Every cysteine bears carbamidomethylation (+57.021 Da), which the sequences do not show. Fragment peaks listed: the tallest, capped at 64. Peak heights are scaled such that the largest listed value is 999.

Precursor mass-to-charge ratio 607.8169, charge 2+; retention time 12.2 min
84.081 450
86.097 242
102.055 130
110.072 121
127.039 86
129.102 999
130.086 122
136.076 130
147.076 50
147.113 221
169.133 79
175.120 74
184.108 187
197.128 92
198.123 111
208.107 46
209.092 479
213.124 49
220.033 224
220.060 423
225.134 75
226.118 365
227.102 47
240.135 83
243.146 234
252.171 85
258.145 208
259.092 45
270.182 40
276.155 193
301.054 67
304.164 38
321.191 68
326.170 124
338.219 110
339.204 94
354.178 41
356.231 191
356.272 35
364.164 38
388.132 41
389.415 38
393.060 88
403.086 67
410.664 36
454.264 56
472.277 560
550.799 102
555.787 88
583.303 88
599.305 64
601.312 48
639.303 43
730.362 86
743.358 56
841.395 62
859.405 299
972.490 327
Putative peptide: NKLEEEPVEK (secure)
Modifications: none
Chemical formula: C52H87N13O20
Calculated mass: 1213.6190 Da
Mass error: +0.2 ppm
Intensity explained: 71%
Bonds covered: 7 of 9
Precursor neutral mass: 1213.619 Da
Labelled peaks: y1-H2O at 129.102, y4 at 472.277, int(EP-H2O) at 209.092, immonium K-NH3 at 84.081, b2-NH3 at 226.118, y8 at 972.490, y7 at 859.405, immonium L/I at 86.097, b2 at 243.146, y1 at 147.113, y2-H2O at 258.145, y2 at 276.155, b3 at 356.231, immonium E at 102.055, int(EPV) at 326.170, y1-NH3 at 130.086, b3-H2O at 338.219, y9 2+ at 550.799, b3-NH3 at 339.204, int(PV) at 197.128, y6 at 730.362, int(PV-CO) at 169.133, b2-H2O at 225.134, precursor-NH3 2+ at 599.305, y7-H2O at 841.395, b6 at 743.358, y4-H2O at 454.264, int(EP) at 227.102, int(EE) at 259.092

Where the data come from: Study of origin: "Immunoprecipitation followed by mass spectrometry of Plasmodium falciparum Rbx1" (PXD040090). In terms of species, the sample is from Plasmodium falciparum 3D7. Interaction partners of the Plasmodium falciparum RING-box protein Rbx1 were identified by Myc-Trap immunoprecipitation from parasites episomally expressing myc-tagged PfRbx1. Wild type D10 parasites processed the same way served as the control, with three experiments each. Recorded for this sample: genotype: episomal PfRbx1-myc expression; treatment: Myc-Trap immunoprecipitation; extract: anti-Myc immunoprecipitate eluate. Proteolysis: trypsin. Instrument and fragmentation method: Q Exactive HF, HCD.